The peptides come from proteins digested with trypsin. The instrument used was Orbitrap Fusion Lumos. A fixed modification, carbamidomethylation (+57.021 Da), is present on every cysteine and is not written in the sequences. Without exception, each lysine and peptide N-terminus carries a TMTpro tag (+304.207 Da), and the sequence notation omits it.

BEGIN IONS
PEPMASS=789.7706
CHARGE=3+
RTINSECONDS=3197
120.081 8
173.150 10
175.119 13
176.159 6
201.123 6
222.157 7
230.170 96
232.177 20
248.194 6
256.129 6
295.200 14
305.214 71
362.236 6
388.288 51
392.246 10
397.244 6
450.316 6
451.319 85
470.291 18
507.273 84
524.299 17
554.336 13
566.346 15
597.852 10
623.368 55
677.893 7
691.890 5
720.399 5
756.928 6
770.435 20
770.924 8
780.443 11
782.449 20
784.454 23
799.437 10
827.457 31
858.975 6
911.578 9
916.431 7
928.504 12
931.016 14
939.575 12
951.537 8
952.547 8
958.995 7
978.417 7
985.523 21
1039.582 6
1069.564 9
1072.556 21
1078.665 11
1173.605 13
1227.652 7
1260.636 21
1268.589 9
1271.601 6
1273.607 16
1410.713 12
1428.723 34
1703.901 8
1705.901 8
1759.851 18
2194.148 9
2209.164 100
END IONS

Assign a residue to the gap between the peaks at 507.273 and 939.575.
For a gap of 432.302, the match is lysine (K) with a TMTpro tag, with residue mass 432.302.

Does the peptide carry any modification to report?
The answer is no.

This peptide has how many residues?
The peptide is 15 residues long.

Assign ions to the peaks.
y1: 451.319
y2: 566.346
y3: 623.368
y4: 770.435
y5: 827.457
y6: 928.504
y7: 985.523
y8: 1072.556
y9: 1173.605
y10: 1260.636
y12: 1428.723
y13++: 931.016
b1: 392.246
b2: 507.273
b3: 939.575
b3++: 470.291
b5++: 554.336
b6++: 597.852
b8++: 691.890
b9++: 720.399
b10++: 770.924
b11++: 799.437
b14++: 958.995
y12-H2O: 1410.713
a3: 911.578
internal PAS: 256.129
Imm-F: 120.081
whole tag: 305.214

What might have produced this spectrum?
SDKPASTSGTGFGDK
Confidence in the match: confident, 99%